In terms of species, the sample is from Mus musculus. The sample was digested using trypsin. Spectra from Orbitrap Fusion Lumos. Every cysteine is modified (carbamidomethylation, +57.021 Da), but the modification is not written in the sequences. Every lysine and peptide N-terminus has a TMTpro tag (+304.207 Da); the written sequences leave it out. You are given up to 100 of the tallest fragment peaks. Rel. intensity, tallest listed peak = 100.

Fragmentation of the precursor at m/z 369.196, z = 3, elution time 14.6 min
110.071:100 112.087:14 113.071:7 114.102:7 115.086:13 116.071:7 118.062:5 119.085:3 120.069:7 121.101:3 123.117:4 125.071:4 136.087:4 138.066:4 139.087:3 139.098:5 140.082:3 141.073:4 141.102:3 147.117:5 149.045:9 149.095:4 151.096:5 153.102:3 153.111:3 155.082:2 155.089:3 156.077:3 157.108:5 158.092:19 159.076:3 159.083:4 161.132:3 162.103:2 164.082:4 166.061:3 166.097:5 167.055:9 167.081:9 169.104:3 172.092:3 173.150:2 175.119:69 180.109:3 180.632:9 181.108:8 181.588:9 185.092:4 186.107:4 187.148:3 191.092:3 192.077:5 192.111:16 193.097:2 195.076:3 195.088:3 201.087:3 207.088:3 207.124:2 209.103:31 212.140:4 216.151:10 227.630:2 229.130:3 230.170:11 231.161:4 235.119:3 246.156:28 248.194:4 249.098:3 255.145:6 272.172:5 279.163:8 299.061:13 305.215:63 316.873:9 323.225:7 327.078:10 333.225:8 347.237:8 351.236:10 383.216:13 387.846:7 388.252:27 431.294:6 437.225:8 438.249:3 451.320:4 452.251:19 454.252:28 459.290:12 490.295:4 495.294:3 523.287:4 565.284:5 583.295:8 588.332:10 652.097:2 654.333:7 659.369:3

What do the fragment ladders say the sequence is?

Given a precursor m/z of 369.196 and a charge of 3+, the neutral mass equals 1104.566 Da.

y ladder, read from the C-terminal end, beginning with water plus a proton (19.018):
y1 175.119: +156.101 = R
y2 246.156: +71.037 = A
y3 383.216: +137.060 = H
y4 454.252: +71.036 = A
y5 583.295: +129.043 = E
y6 654.333: +71.038 = A
Delta (MH+ - last y): 451.24 = M(+15.99) with the terminal +304.21

Beginning at a proton (1.007), read the b ions from the N-terminus:
b1 452.251: +451.244 = M(+15.99) with the terminal +304.21
b2 523.287: +71.036 = A

Result: M[Oxidation]AEAHAR, 1104.567 Da (calculated).

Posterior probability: 99%
Peaks accounted for:
110.071,Imm-H
112.087,Imm-R-NH3
157.108,y(1)-H2O
158.092,y(1)-NH3
175.119,y(1)
192.111,y(3) 2+
227.630,y(4) 2+
229.130,y(2)-NH3
246.156,y(2)
305.215,tag ion
383.216,y(3)
437.225,y(4)-NH3
452.251,b(1)
454.252,y(4)
459.290,b(2)-CH4SO
495.294,a(2)
523.287,b(2)
565.284,y(5)-H2O
583.295,y(5)
588.332,b(3)-CH4SO
654.333,y(6)
659.369,b(4)-CH4SO